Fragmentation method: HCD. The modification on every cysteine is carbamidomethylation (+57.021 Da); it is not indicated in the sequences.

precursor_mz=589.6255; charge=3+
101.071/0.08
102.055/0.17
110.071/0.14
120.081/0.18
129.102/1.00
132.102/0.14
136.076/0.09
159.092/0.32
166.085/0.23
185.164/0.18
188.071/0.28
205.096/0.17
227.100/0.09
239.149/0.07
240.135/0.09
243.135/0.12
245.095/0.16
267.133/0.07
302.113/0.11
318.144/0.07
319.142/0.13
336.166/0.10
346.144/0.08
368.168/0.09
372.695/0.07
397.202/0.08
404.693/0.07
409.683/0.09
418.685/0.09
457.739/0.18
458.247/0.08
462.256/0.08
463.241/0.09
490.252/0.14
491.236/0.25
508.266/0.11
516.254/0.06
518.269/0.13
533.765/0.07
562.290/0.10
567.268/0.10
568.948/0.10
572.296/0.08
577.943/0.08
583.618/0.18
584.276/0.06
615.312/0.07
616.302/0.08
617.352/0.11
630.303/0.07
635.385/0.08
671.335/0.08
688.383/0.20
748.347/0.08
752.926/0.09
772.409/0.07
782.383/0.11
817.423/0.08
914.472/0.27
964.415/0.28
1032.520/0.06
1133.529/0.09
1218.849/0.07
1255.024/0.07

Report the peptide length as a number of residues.
15 residues.

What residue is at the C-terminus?
Tryptophan (W).

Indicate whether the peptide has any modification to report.
Yes, as follows: oxidation on M6.

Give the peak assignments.
| m/z | ion |
|---|---|
| 205.096 | y1 |
| 319.142 | y2 |
| 518.269 | y4 |
| 617.352 | y5 |
| 688.383 | y6 |
| 817.423 | y7 |
| 914.472 | y8 |
| 457.739 | y8 2+ |
| 630.303 | y11 2+ |
| 508.266 | b4 |
| 302.113 | y2-NH3 |
| 239.149 | b2-H2O |
| 240.135 | b2-NH3 |
| 120.081 | b2-H2O 2+ |
| 490.252 | b4-H2O |
| 491.236 | b4-NH3 |
| 368.168 | b6-NH3 2+ |
| 418.685 | b7-NH3 2+ |
| 616.302 | b11-H2O 2+ |
| 101.071 | a1 |
| 583.618 | p-H2O 3+ |
| 346.144 | internal PM[+15.9949]T |
| 102.055 | imm E |
| 110.071 | imm H |
| 159.092 | imm W |

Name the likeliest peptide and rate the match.
QKNHPM[+15.9949]TPEAVKANW
Confidence: firm, 99%